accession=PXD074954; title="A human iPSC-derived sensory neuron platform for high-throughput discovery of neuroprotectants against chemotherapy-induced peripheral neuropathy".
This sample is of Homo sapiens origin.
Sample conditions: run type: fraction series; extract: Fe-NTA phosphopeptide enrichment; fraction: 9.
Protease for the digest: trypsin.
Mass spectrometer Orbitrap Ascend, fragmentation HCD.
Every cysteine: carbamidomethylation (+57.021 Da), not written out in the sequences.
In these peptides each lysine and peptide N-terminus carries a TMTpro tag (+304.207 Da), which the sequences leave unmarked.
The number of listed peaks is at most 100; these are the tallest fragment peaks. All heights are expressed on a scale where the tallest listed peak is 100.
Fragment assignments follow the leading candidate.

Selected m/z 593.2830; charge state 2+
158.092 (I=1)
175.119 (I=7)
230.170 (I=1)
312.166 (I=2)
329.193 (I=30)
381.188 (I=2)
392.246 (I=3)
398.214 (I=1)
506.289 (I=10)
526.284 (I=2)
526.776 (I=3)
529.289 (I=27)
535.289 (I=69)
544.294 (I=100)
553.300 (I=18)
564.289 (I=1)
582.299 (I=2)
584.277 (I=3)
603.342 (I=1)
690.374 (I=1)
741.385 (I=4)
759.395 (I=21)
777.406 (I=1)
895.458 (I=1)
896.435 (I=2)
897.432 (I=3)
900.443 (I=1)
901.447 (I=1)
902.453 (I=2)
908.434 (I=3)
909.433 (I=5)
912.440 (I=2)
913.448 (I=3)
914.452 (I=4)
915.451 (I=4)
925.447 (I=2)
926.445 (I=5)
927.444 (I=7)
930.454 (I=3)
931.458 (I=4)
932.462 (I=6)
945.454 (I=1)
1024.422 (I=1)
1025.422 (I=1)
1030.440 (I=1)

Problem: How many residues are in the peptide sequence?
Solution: Residue count: 8.

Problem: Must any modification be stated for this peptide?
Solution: Yes, namely phosphorylation on S5.

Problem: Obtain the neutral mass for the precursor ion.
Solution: Mass (neutral) 1184.551 Da, computed as (m/z − 1.00728) × 2.

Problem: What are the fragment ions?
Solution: 544.29 precursor-H3PO4^2; 329.19 y3; 759.40 b5-H3PO4; 506.29 b2; 175.12 y1; 584.28 precursor-H2O^2; 392.25 b1; 312.17 y3-NH3; 582.30 y6-H3PO4; 690.37 b4; 158.09 y1-NH3; 398.21 y4-H3PO4; 603.34 b3

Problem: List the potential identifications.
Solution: SNPSS(+79.97)PGR (0.99)